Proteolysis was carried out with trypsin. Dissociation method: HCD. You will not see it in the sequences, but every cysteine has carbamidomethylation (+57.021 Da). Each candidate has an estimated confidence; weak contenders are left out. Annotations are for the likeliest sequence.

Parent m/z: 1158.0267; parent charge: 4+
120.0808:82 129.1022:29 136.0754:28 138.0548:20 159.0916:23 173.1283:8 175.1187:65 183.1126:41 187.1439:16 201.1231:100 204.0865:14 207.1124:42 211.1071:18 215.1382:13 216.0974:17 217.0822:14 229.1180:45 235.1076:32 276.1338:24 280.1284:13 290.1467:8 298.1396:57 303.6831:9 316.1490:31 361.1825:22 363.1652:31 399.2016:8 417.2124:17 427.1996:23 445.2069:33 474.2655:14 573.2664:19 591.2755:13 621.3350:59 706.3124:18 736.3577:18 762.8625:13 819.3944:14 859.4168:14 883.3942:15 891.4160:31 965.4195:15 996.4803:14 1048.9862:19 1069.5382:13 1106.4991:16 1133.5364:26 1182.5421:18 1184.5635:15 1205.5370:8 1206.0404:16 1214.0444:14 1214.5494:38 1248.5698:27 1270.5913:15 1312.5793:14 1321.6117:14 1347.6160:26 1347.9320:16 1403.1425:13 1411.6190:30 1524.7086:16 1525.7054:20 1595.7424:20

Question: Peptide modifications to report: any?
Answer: Yes. The peptide carries the following: oxidation on M33.

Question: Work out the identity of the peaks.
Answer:
175.12	y1 +R
290.15	y2 +D
361.18	y3 +A
474.27	y4 +L
621.34	y5 +F
736.36	y6 +D
883.39	y7 +M(+15.99)
996.48	y8 +L
1133.54	y9 +H
1248.57	y10 +D
1411.62	y11 +Y
706.31	y11^2+
1524.71	y12 +L
762.86	y12^2+
1595.74	y13 +A
891.42	y14^2+ +W
1048.99	y17^2+ +SLD
1106.50	y18^2+ +D
1214.04	y20^2+ +NT
1270.59	y21^2+ +L
229.12	b2 +EV
316.15	b3 +S
591.28	b5 +FQ
965.42	b9
819.39	y7-CH4SO
1069.54	y9-CH4SO
1184.56	y10-CH4SO
859.42	y14-CH4SO^2+
1205.54	y20-NH3^2+
211.11	b2-H2O
298.14	b3-H2O
445.21	b4-H2O
573.27	b5-H2O
201.12	a2
187.14	int. TL-CO
207.11	int. SF-CO
215.14	int. TL
216.10	int. QS
217.08	int. ES
235.11	int. SF
276.13	int. FQ
363.17	int. SFQ
120.08	F immonium
136.08	Y immonium
159.09	W immonium
1206.04	y20-NH3^2+ iso1
1214.55	y20^2+ iso1
1525.71	y12 iso1

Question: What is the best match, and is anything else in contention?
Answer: EVSFQSTGESEWKDTNYTLNTDSLDWALYDHLM(+15.99)DFLADR - almost certain, 99%

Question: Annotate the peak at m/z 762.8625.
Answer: The annotation at m/z 762.8625 is y12^2+, which stands for the last 12 residues (LYDHLMDFLADR), charge 2+.